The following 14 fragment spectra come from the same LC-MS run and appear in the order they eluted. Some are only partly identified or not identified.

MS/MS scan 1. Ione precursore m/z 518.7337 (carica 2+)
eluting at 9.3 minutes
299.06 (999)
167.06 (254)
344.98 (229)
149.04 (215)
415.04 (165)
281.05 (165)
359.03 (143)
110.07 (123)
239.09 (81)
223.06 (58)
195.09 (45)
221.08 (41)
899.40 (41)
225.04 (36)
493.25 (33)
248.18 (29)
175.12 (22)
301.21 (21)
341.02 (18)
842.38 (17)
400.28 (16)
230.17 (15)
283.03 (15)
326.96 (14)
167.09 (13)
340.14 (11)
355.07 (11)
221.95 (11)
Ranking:
  HGYADFGNR (0.85)
  another sequence or form (0.15)
Calculated monoisotopic mass: 1035.4522 Da; Backbone bonds with an ion: 4 of 8; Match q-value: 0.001; Taxon: Oceanidesulfovibrio marinus; Precursor neutral mass: 1035.453 Da
Peak identities: y1 = 175.12; y4 = 493.25; y7 = 842.38; y8 = 899.40; b2 = 195.09; b3-H2O = 340.14; a2 = 167.09; immonium H = 110.07

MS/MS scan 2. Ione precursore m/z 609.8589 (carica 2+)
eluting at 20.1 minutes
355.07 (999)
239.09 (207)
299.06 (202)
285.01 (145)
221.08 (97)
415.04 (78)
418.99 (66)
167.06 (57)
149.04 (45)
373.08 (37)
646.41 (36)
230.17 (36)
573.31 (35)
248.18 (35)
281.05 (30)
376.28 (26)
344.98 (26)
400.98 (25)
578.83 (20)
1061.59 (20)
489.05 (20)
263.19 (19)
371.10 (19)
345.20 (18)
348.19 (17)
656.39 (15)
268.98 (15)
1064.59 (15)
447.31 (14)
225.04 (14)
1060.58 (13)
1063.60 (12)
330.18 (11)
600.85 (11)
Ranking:
  [+229.1629]-N[+0.9840]LDGAAAK[+229.1629] (0.60)
  another sequence or form (0.40)
Precursor neutral mass: 1217.703 Da
Peak identities: y1 = 376.28; y2 = 447.31; y5 = 646.41; b1 = 345.20; b3 = 573.31; prec-H2O²⁺ = 600.85; cleaved tag = 230.17

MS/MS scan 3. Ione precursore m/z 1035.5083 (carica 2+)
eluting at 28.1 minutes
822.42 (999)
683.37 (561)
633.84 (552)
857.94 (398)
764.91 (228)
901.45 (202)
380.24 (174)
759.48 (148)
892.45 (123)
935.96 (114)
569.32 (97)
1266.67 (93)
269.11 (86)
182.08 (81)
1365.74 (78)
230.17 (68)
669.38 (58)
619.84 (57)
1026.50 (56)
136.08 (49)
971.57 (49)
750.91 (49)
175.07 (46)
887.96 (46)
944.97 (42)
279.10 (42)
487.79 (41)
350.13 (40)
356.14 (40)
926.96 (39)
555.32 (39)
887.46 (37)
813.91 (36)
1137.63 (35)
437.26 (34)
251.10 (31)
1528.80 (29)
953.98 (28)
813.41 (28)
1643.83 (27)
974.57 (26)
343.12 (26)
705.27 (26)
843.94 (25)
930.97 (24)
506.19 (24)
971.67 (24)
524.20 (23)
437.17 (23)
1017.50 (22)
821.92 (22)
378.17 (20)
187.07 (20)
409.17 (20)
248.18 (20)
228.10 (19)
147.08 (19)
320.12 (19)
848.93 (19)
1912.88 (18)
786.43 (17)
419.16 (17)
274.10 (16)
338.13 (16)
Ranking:
  [+229.1629]-GK[+229.1629]DNTYEVYDASSY (0.99)
Calculated monoisotopic mass: 2068.9995 Da; Backbone bonds with an ion: 10 of 13; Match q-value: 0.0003; Precursor neutral mass: 2069.002 Da
Peak identities: y1 = 182.08; y2 = 269.11; y3 = 356.14; y6 = 705.27; b3 = 759.48; b5 = 974.57; b6 = 1137.63; b7 = 1266.67; b7²⁺ = 633.84; b8 = 1365.74; b8²⁺ = 683.37; b9 = 1528.80; b9²⁺ = 764.91; b10 = 1643.83; b10²⁺ = 822.42; b11²⁺ = 857.94; b12²⁺ = 901.45; b13²⁺ = 944.97; y2-H2O = 251.10; y3-H2O = 338.13; y4-H2O = 409.17; y5-H2O = 524.20; b10-H2O²⁺ = 813.41; b10-NH3²⁺ = 813.91; b11-H2O²⁺ = 848.93; b12-H2O²⁺ = 892.45; b13-H2O²⁺ = 935.96; prec-H2O²⁺ = 1026.50; internal SS-CO = 147.08; internal SS = 175.07; internal DA = 187.07; internal DAS = 274.10; internal YD = 279.10; internal YDA = 350.13; internal VYD = 378.17; internal YDAS = 437.17; immonium Y = 136.08; cleaved tag = 230.17

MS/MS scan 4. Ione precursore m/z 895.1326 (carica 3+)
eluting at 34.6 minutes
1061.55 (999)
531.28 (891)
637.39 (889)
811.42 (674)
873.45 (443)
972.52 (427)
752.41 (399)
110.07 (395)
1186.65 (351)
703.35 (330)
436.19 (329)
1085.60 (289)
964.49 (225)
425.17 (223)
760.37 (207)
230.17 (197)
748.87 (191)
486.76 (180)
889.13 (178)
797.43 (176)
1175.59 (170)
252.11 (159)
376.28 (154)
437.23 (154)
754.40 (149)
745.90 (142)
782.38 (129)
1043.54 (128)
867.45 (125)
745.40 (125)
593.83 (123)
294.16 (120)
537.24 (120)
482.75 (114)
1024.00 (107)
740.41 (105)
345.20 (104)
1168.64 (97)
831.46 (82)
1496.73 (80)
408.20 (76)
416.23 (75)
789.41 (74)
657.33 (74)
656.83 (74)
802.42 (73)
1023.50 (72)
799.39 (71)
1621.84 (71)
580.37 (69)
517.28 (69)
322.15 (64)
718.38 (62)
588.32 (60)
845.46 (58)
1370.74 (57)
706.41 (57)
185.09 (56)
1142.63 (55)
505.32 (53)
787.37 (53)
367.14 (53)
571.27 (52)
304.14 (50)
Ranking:
  [+229.1629]-DATADGIVITPSHNPPDN[+0.9840]GGFK[+229.1629] via the M+1 peak (0.90)
Calculated monoisotopic mass: 2681.3703 Da; Backbone bonds with an ion: 19 of 21; Precursor neutral mass: 2682.376 Da (M+1 peak)
Peak identities: y1 = 376.28; y3 = 580.37; y4 = 637.39; y5 = 752.41; y6 = 867.45; y7 = 964.49; y7²⁺ = 482.75; y8 = 1061.55; y8²⁺ = 531.28; y9 = 1175.59; y10²⁺ = 656.83; y12 = 1496.73; y12²⁺ = 748.87; y13²⁺ = 799.39; b1 = 345.20; b2 = 416.23; b3 = 517.28; b4 = 588.32; b5 = 703.35; b6 = 760.37; b7 = 873.45; b8 = 972.52; b9 = 1085.60; b10 = 1186.65; b12 = 1370.74; b13²⁺ = 754.40; b14 = 1621.84; b14²⁺ = 811.42; b18²⁺ = 1023.50; y8-H2O = 1043.54; b10-H2O = 1168.64; b13-H2O²⁺ = 745.40; b14-H2O²⁺ = 802.42; a7 = 845.46; prec-NH3³⁺ = 889.13; internal PS = 185.09; internal HN = 252.11; internal PSH-H2O = 304.14; internal PSH = 322.15; internal PPDN[+0.9840] = 425.17; internal PSHN = 436.19; immonium H = 110.07; cleaved tag = 230.17; y10²⁺+i = 657.33; b13-H2O²⁺+i = 745.90; b18²⁺+i = 1024.00

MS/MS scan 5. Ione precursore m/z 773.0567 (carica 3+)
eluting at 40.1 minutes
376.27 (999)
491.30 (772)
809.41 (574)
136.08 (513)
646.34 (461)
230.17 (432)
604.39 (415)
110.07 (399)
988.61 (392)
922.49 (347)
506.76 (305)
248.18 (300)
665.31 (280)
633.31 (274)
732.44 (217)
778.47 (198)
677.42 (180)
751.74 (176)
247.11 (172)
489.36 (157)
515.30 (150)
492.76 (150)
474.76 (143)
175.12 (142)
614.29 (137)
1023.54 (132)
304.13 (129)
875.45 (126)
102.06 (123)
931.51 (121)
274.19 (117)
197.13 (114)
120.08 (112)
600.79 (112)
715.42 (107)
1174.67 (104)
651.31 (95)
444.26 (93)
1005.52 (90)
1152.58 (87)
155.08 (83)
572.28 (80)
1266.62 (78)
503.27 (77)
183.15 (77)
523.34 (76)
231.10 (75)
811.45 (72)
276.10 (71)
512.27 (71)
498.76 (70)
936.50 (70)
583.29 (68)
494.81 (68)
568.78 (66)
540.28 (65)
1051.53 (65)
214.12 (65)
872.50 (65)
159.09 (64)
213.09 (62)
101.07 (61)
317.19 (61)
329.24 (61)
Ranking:
  [+229.1629]-VDAMYLTENN[+0.9840]GM[+15.9949]QLDK[+229.1629] (0.90)
Calculated monoisotopic mass: 2316.1383 Da; Backbone bonds with an ion: 14 of 15; Taxon: Oceanidesulfovibrio marinus; Precursor neutral mass: 2316.148 Da
Peak identities: y1 = 376.27; y2 = 491.30; y3 = 604.39; y4 = 732.44; y6 = 936.50; y7 = 1051.53; y8²⁺ = 583.29; b1 = 329.24; b2 = 444.26; b3 = 515.30; b4 = 646.34; b5 = 809.41; b6 = 922.49; b7 = 1023.54; b8 = 1152.58; b9 = 1266.62; y4-NH3 = 715.42; y6-CH4SO = 872.50; b7-H2O = 1005.52; internal TE-H2O = 213.09; internal TE = 231.10; internal M[+15.9949]Q = 276.10; immonium Q = 101.07; immonium E = 102.06; immonium Y = 136.08; cleaved tag = 230.17

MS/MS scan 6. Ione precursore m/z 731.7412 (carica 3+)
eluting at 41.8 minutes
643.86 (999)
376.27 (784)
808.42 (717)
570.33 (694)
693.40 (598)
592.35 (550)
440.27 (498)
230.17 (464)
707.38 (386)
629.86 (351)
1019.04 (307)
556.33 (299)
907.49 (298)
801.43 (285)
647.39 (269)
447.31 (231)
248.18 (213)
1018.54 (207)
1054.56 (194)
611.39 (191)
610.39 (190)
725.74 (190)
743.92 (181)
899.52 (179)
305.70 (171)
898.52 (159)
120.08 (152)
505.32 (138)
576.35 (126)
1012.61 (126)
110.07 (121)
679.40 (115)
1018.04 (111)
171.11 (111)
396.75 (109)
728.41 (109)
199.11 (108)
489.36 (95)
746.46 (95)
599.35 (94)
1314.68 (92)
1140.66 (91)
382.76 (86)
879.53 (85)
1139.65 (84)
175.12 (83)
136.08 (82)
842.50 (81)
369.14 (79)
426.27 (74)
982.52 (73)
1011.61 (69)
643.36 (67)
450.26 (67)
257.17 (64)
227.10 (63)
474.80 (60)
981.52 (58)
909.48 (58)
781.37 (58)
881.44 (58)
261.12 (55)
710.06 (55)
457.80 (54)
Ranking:
  [+229.1629]-QALADLGIQ[+0.9840]GM[+15.9949]TVAEAK[+229.1629] via the M+2 peak (0.75)
  [+229.1629]-QALADLGIQGM[+15.9949]TVAEAK[+229.1629] via the M+3 peak (0.05)
  another sequence or form (0.20)
Deamidation and a 13C precursor both add about 1 Da.
Precursor neutral mass: 2192.202 Da (M+2 peak)
Peak identities under the best match: y1 = 376.27; y2 = 447.31; y3 = 576.35; y4 = 647.39; y5 = 746.46; b5 = 728.41; b7 = 898.52; b8 = 1011.61; cleaved tag = 230.17; b7+i = 899.52; b8+i = 1012.61

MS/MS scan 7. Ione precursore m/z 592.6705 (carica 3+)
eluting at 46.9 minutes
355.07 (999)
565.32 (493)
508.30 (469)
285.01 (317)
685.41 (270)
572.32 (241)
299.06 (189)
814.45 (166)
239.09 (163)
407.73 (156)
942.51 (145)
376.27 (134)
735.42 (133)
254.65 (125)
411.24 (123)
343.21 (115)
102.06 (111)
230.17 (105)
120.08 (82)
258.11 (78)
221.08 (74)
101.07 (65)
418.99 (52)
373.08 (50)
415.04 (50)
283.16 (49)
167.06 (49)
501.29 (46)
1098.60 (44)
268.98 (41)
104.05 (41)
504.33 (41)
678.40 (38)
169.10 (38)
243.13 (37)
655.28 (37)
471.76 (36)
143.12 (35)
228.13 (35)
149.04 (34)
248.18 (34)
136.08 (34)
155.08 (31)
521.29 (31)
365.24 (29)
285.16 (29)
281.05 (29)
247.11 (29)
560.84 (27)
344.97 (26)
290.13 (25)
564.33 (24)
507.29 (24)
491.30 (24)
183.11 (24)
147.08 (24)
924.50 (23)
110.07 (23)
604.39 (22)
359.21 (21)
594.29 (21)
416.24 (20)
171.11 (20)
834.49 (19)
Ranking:
  [+229.1629]-AAEALEQVGLGPYAR via the M+2 peak (0.55)
  another sequence or form (0.45)
Precursor neutral mass: 1774.990 Da (M+2 peak)
Peak identities: b3 = 501.29; b4 = 572.32; b5 = 685.41; b6 = 814.45; b7 = 942.51; b9 = 1098.60; b7-H2O = 924.50; immonium Q = 101.07; immonium E = 102.06; immonium Y = 136.08; cleaved tag = 230.17

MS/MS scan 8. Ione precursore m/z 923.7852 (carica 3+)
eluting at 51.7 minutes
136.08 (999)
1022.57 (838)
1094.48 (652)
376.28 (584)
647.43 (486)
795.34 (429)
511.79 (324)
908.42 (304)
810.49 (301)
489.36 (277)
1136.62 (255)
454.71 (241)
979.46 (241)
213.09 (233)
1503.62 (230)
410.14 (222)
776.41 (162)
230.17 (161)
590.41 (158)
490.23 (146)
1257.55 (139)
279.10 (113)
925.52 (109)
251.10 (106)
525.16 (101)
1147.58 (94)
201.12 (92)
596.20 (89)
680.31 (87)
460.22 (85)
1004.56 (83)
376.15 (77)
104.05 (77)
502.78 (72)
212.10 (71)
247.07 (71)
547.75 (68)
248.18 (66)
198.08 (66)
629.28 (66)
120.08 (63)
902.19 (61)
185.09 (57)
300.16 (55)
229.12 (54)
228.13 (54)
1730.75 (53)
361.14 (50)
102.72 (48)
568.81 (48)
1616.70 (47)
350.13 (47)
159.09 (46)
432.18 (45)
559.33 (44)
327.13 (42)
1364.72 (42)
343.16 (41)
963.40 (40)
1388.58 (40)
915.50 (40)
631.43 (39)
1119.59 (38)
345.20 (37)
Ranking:
  [+229.1629]-DDGYDIADYM[+15.9949]DINPDYGTLK[+229.1629] via the M+1 peak (0.90)
Calculated monoisotopic mass: 2767.2940 Da; Backbone bonds with an ion: 17 of 19; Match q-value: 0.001; Taxon: Oceanidesulfovibrio marinus; Precursor neutral mass: 2768.334 Da (M+1 peak)
Peak identities: y1 = 376.28; y2 = 489.36; y3 = 590.41; y4 = 647.43; y5 = 810.49; y6 = 925.52; y7 = 1022.57; y7²⁺ = 511.79; y8 = 1136.62; y8²⁺ = 568.81; y10 = 1364.72; b1 = 345.20; b2 = 460.22; b4 = 680.31; b5 = 795.34; b6 = 908.42; b7 = 979.46; b8 = 1094.48; b9 = 1257.55; y7-H2O = 1004.56; y7-H2O²⁺ = 502.78; y8-NH3 = 1119.59; internal PD-CO = 185.09; internal DI-CO = 201.12; internal NP = 212.10; internal PD = 213.09; internal IN = 228.13; internal DI = 229.12; internal YD-CO = 251.10; internal YD = 279.10; internal DIA = 300.16; internal NPD = 327.13; internal DIN = 343.16; internal ADY = 350.13; internal PDY = 376.15; immonium M = 104.05; immonium Y = 136.08; cleaved tag = 230.17

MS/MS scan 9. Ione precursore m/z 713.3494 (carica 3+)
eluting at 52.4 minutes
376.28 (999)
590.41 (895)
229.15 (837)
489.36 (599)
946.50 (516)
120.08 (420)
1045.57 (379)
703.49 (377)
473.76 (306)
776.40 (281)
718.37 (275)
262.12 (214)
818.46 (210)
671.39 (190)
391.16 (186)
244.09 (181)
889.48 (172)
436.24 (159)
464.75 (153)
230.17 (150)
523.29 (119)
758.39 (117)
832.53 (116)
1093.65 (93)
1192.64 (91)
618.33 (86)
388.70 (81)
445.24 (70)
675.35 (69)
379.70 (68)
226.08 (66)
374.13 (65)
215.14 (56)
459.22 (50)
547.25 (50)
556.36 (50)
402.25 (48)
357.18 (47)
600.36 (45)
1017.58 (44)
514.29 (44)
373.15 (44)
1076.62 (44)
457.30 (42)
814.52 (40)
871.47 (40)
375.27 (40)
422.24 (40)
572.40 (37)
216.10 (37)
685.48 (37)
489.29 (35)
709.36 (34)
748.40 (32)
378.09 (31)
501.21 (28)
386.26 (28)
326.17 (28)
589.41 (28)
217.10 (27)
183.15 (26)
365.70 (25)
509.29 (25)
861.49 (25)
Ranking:
  [+229.1629]-GVAVDFPM[+15.9949]QQTC[+57.0215]C[+57.0215]GLPL (0.65)
  another sequence or form (0.35)
Precursor neutral mass: 2137.026 Da
Peak identities: y2 = 229.15; b2 = 386.26; b3 = 457.30; b4 = 556.36; b5 = 671.39; b6 = 818.46; immonium F = 120.08; cleaved tag = 230.17

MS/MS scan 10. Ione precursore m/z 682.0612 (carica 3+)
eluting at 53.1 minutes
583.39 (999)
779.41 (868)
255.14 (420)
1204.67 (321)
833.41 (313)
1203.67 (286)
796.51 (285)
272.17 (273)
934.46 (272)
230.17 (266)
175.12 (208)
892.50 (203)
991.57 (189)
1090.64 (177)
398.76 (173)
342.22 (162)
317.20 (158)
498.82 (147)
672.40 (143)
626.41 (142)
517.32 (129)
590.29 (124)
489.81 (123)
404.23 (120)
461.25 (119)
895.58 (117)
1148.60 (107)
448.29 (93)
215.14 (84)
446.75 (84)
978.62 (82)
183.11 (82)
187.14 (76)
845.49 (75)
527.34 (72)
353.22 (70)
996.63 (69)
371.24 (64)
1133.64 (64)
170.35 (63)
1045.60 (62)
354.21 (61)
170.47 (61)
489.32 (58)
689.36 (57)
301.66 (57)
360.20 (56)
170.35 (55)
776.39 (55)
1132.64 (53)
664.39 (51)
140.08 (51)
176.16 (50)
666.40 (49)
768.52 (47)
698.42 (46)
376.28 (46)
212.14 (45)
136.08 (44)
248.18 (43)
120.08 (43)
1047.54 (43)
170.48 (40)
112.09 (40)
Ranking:
  [+229.1629]-SPLVGLVTLTGSVETGQR via the M+1 peak (0.99)
Calculated monoisotopic mass: 2042.1575 Da; Backbone bonds with an ion: 14 of 17; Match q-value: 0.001; Precursor neutral mass: 2043.162 Da (M+1 peak)
Peak identities: y1 = 175.12; y3 = 360.20; y4 = 461.25; y5 = 590.29; y6 = 689.36; y7 = 776.39; y8 = 833.41; y9 = 934.46; y10 = 1047.54; y11 = 1148.60; b1 = 317.20; b3 = 527.34; b4 = 626.41; b6 = 796.51; b7 = 895.58; b8 = 996.63; b8-H2O = 978.62; a6 = 768.52; immonium R-NH3 = 112.09; cleaved tag = 230.17

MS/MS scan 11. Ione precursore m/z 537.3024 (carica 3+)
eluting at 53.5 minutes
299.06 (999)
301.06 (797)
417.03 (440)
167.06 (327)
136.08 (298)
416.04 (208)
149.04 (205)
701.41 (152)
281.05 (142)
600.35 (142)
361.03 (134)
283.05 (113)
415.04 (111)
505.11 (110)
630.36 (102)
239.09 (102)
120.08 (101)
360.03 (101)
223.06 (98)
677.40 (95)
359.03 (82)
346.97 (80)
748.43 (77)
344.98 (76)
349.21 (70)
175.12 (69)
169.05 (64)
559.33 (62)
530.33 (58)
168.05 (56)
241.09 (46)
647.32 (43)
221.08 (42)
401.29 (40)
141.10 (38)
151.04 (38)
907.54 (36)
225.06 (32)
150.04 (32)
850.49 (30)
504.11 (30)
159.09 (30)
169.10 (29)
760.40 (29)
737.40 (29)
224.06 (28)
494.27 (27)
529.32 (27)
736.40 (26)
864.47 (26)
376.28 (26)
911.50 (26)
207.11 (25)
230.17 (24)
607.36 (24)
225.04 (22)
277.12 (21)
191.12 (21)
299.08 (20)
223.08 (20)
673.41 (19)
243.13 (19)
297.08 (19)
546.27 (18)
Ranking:
  [+229.1629]-SDNTLIELFTAR via the M+1 peak (0.60)
  another sequence or form (0.40)
Precursor neutral mass: 1608.885 Da (M+1 peak)
Peak identities: y1 = 175.12; y4 = 494.27; y5 = 607.36; y6 = 736.40; b3 = 546.27; b4 = 647.32; b5 = 760.40; immonium F = 120.08; cleaved tag = 230.17; y6+i = 737.40

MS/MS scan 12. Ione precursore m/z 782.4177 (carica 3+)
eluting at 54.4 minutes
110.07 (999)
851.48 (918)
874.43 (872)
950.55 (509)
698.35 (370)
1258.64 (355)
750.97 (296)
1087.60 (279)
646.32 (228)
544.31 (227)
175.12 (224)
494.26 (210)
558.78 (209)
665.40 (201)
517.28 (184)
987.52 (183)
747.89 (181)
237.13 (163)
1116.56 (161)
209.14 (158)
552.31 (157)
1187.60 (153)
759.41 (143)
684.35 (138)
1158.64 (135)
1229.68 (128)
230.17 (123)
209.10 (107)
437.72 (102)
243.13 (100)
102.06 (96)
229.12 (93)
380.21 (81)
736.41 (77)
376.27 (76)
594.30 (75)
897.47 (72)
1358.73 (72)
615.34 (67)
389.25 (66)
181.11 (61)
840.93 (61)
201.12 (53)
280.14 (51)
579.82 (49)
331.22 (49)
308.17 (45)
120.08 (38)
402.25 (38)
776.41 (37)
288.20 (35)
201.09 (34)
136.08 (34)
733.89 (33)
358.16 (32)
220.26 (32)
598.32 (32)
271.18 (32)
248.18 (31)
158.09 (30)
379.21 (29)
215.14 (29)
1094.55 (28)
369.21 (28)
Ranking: unassigned
Precursor neutral mass: 2344.231 Da

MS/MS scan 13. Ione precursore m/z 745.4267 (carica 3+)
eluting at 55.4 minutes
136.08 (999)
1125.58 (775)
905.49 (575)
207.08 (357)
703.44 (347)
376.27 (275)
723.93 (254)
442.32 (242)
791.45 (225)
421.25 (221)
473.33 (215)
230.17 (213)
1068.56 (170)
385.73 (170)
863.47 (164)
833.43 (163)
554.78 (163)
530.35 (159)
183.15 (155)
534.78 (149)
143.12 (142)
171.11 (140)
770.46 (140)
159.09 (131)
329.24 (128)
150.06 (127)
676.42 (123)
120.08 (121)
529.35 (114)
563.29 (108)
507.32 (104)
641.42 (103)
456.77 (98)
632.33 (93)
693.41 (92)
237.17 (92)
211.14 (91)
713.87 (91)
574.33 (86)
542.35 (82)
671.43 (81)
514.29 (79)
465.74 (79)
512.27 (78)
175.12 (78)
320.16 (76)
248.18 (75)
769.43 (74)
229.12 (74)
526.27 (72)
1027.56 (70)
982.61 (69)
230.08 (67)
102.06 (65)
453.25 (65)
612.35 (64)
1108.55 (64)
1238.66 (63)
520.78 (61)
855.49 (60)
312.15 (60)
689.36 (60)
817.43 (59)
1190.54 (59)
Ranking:
  [+229.1629]-AAAVVEAADLTLC[+57.0215]PVM[+15.9949]K[+229.1629] via the M+1 peak (0.50)
  [+229.1629]-AAAVVEAADLTLC[+57.0215]P[+15.9949]VMK[+229.1629] via the M+1 peak (0.10)
  another sequence or form (0.40)
The doubt is over which residue is modified.
Precursor neutral mass: 2233.258 Da (M+1 peak)
Peak identities under the best match: y1 = 376.27; b4 = 542.35; b5 = 641.42; b6 = 770.46; b9 = 1027.56; immonium E = 102.06; cleaved tag = 230.17

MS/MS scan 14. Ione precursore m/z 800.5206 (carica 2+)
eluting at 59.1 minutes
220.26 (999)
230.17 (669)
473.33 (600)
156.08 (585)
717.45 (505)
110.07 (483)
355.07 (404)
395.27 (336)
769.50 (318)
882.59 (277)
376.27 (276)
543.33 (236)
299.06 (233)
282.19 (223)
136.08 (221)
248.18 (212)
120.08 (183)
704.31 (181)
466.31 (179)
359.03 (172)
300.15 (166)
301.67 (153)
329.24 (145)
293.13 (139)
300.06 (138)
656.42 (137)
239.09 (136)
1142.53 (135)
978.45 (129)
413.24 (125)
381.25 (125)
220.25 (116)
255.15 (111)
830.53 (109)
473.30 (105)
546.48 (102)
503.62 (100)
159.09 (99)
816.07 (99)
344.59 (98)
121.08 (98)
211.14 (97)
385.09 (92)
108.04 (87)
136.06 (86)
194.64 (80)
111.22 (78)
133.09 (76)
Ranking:
  [+229.1629]-VVDLLIPFPK[+229.1629] via the M+1 peak (0.99)
Calculated monoisotopic mass: 1598.0213 Da; Backbone bonds with an ion: 7 of 9; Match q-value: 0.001; Taxon: Oceanidesulfovibrio marinus; Precursor neutral mass: 1599.027 Da (M+1 peak)
Peak identities: y1 = 376.27; y2 = 473.33; y4 = 717.45; y5 = 830.53; b1 = 329.24; b3 = 543.33; b4 = 656.42; b5 = 769.50; b6 = 882.59; immonium F = 120.08; cleaved tag = 230.17

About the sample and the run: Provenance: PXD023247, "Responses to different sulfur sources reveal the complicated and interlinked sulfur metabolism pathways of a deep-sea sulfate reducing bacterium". Taxon: Oceanidesulfovibrio marinus. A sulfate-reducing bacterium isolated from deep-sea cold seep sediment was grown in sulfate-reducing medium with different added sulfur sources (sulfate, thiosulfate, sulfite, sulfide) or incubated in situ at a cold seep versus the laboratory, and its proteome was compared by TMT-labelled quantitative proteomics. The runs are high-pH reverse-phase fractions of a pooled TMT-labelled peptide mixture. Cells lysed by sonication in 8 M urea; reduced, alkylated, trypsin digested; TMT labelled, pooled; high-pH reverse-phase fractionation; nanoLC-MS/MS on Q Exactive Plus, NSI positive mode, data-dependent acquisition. Sample details: run type: fraction series; strain: CS1; material: cells. The proteins had been digested by trypsin. Recorded with HCD fragmentation (instrument: Q Exactive Plus).